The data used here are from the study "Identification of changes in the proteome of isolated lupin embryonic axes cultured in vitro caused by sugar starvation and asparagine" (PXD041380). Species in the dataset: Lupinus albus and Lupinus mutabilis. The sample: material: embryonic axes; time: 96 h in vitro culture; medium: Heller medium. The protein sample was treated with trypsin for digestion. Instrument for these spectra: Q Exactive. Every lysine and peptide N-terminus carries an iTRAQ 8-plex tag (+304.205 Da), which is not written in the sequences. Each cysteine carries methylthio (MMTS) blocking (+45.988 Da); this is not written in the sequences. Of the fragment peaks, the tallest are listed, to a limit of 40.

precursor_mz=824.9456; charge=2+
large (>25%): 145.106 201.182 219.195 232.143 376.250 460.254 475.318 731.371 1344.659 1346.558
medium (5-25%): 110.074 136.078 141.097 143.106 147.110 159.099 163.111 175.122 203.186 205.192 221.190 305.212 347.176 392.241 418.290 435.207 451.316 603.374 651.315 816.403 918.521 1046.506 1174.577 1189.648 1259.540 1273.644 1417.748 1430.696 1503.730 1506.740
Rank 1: AVQSLDGVDLN[+0.9840]GR (confidence 99%)
PTMs: deamidation on N11
Elemental formula: C62[13C]7H117N20[15N]O25
Calculated monoisotopic mass: 1647.8735 Da
Mass error: +1.9 ppm
Intensity explained: 48%
Bond coverage: 7 of 12
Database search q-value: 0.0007
From protein: Putative RNA recognition motif domain-containing protein (Lalb_Chr06g0171541, A0A6A5N290)
Location: 267-279
Measured neutral mass: 1647.877 Da
Order not shown by the fragments: S4-D6, G7-D9, L10-N11
Matched peaks: 232.143 [y2]; 376.250 [b1]; 460.254 [y4]; 731.371 [y7]; 475.318 [b2]; 175.122 [y1]; 305.212 [tag ion]; 1273.644 [y12]; 1189.648 [b9]; 918.521 [b6]; 603.374 [b3]; 1417.748 [b11]; 1046.506 [y10]; 1174.577 [y11]